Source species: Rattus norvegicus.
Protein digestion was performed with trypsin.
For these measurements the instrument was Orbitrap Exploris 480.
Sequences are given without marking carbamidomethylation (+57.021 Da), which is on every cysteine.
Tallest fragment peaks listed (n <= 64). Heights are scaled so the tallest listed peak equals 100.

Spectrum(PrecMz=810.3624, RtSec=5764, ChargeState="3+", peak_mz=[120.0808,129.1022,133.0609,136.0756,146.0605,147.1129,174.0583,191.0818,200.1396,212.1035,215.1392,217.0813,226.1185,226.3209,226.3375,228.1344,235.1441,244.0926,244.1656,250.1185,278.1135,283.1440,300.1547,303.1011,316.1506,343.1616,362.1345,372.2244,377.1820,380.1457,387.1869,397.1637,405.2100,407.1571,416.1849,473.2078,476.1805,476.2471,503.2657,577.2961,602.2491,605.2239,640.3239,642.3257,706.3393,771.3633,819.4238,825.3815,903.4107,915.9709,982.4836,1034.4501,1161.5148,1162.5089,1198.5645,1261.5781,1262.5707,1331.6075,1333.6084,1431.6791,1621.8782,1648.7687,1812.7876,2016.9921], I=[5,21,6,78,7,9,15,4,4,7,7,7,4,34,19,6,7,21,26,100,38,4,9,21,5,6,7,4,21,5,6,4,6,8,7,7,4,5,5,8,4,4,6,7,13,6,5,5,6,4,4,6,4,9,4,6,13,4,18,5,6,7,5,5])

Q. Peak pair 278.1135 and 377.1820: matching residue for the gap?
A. A gap of 99.0685 fits valine (V), residue mass 99.0684.

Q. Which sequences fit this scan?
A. NYVDQYSEVAVQMMMHMQPK, probability 0.99

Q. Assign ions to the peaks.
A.
- 129.1022: y1-18
- 136.0756: immonium Y
- 147.1129: y1
- 200.1396: int VQ-28
- 217.0813: int SE
- 226.1185: int QP
- 228.1344: int VQ
- 244.0926: int DQ
- 244.1656: y2
- 250.1185: a2
- 278.1135: b2
- 300.1547: int EVA
- 316.1506: int SEV
- 343.1616: int VDQ
- 362.1345: int YSE-18
- 372.2244: y3
- 377.1820: b3
- 380.1457: int YSE
- 387.1869: int SEVA
- 397.1637: int HMQ
- 407.1571: int DQY
- 503.2657: y4
- 640.3239: y5
- 771.3633: y6
- 1161.5148: y9
- 1331.6075: y11

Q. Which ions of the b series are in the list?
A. b2 and b3.

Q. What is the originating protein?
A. Prosaposin (Psap, P10960), residues 242 to 261.

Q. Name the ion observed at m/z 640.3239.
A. m/z 640.3239 = y5; the last 5 residues (HMQPK), charge 1+.